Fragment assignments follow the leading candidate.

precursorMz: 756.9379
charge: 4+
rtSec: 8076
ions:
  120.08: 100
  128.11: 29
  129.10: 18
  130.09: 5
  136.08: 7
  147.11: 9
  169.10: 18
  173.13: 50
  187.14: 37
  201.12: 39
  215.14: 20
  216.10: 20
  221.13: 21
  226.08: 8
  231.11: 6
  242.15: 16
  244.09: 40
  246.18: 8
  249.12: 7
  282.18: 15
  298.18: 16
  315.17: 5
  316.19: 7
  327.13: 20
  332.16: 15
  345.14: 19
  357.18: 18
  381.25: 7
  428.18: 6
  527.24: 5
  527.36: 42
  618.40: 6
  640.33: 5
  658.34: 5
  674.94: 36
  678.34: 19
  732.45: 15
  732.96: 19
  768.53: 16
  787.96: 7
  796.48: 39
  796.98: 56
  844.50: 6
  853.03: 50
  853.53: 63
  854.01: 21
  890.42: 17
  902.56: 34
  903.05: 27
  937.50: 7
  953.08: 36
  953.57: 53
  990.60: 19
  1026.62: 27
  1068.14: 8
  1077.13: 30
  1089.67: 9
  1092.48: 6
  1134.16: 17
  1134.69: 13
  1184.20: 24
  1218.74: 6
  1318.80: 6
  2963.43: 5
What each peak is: 120.08 -> immonium F, 129.10 -> y1-H2O+, 130.09 -> y1-NH3+, 147.11 -> y1+, 169.10 -> internal PA, 173.13 -> a2+, 187.14 -> internal TL-CO, 201.12 -> b2+, 215.14 -> internal TL, 216.10 -> internal TN, 221.13 -> internal TF-CO, 226.08 -> internal NE-H2O, 231.11 -> internal TF-H2O, 242.15 -> internal LQ, 244.09 -> internal NE, 246.18 -> y2+, 249.12 -> internal TF, 282.18 -> internal PAI, 298.18 -> internal TLT-H2O, 315.17 -> b3+, 316.19 -> internal TLT, 327.13 -> internal TNE-H2O, 345.14 -> internal TNE, 357.18 -> internal LQD, 381.25 -> internal PAIV, 527.24 -> b5-H2O+, 527.36 -> y5+, 618.40 -> y11++, 640.33 -> b6-H2O+, 658.34 -> b6+, 674.94 -> y12++, 732.45 -> y13++, 768.53 -> y7+, 787.96 -> y14-NH3++, 796.48 -> y14++, 796.98 -> y14++ iso1, 844.50 -> y15-NH3++, 853.03 -> y15++, 853.53 -> y15++ iso1, 902.56 -> y16++, 953.08 -> y17++, 1026.62 -> y18++, 1068.14 -> y19-H2O++, 1077.13 -> y19++, 1184.20 -> y21++
Leading candidate: VTNETLTLTFTVLQDIPVRDLKPAIVK
Estimated confidence: 0.99
Alternative assignments: none in contention
PTMs: none; Monoisotopic mass: 3023.7271 Da; Share of listed intensity explained: 78%; Bond coverage: 16 of 26; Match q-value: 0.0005; Neutral mass: 3023.722 Da; Order taken from the database: V1-T2, E4-L6, T7-L8, P17-D20, L21-K22, P23-I25

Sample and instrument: Species listed for the study: Homo sapiens and Mus musculus. The sample: material: exosomes from cell culture supernatant; extract: sequential ultracentrifugation, tryptic digest. Enzymatic digestion was performed using trypsin. Method used for fragmentation: HCD.